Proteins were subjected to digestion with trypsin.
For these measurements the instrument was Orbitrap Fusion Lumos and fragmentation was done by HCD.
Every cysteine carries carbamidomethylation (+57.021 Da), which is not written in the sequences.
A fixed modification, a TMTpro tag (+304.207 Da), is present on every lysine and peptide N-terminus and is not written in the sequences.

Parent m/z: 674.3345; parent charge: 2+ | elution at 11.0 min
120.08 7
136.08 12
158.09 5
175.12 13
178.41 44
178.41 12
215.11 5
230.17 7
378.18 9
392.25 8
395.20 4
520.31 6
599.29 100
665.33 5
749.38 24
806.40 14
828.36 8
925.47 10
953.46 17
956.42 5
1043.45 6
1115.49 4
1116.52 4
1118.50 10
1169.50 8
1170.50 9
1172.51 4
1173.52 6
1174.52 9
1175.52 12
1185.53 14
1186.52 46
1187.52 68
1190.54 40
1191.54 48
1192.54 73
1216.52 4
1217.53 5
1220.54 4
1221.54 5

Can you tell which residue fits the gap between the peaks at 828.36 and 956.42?
Here the gap is 128.06, a match for glutamine (Q) with its residue mass of 128.06.

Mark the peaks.
y(1) +R at 175.12, y(3) +YG at 395.20, y(5) +GF at 599.29, y(8) +GGD at 828.36, y(9) +Q at 956.42, b(1) +S at 392.25, b(2) +Q at 520.31, b(5) +GGD at 749.38, b(6) +G at 806.40, b(7) +F at 953.46, b(8) +Y at 1116.52, y(1)-NH3 at 158.09, y(2)-NH3 at 215.11, y(3)-NH3 at 378.18, a(7) at 925.47, parent-H2O²⁺ at 665.33, imm. F at 120.08, imm. Y at 136.08

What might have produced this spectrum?
1. SQGGDGFYGR, probability 0.99

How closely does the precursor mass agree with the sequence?
The computed m/z is 674.3343; the error is therefore +0.4 ppm.